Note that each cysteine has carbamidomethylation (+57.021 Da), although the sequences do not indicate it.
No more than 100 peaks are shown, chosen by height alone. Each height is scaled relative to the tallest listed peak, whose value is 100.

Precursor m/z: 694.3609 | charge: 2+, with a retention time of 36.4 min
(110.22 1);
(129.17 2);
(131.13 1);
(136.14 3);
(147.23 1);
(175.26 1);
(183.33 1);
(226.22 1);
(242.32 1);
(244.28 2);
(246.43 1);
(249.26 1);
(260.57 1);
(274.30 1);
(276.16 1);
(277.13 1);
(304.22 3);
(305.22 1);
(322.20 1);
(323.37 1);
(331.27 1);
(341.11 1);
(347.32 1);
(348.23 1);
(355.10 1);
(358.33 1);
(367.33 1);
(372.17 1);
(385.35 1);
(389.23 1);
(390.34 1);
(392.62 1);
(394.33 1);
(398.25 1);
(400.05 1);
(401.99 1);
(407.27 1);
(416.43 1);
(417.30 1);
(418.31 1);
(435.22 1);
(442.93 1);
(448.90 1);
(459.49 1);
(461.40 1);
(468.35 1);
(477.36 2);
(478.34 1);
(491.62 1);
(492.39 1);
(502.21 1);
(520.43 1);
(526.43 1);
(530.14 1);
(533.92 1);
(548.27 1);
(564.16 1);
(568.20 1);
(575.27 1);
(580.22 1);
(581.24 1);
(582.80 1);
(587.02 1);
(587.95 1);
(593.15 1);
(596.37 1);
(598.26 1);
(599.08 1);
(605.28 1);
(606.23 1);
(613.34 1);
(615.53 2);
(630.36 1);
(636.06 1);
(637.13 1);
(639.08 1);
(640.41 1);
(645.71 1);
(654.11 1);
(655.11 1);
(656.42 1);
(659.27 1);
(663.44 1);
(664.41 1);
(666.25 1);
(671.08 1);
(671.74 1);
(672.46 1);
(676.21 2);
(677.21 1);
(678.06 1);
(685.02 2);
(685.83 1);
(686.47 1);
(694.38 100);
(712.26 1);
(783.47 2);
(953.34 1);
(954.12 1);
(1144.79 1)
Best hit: GTYLGLANHGQTR
Chance of being right: 0.99
PTMs: none | Intensity explained: 16% | Bond coverage: 10 of 12 | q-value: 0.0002 | Observed mass: 1386.707 Da | Stretches of unproven order: G1-T2, G10-Q11
Marked peaks:
mz,ion
175.26,y1
276.16,y2
461.40,y4
598.26,y5
712.26,y6
783.47,y7
448.90,y8++
953.34,y9
477.36,y9++
533.92,y10++
615.53,y11++
322.20,b3
435.22,b4
492.39,b5
605.28,b6
676.21,b7
304.22,b3-H2O
417.30,b4-H2O
131.13,a2
407.27,a4
110.22,imm H
136.14,imm Y
599.08,y5 iso1
677.21,b7 iso1

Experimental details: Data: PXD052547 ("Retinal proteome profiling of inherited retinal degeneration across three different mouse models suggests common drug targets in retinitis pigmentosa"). The origin of the sample is Mus musculus. Recorded for this sample: material: retina; genotype: RhoP23H/WT heterozygous; health: retinitis pigmentosa model (autosomal dominant). Protease for the digest: trypsin. The peptide ions were fragmented by HCD; the mass spectrometer was Orbitrap Fusion Lumos. MS2 resolution: low (0.5 m/z tolerance).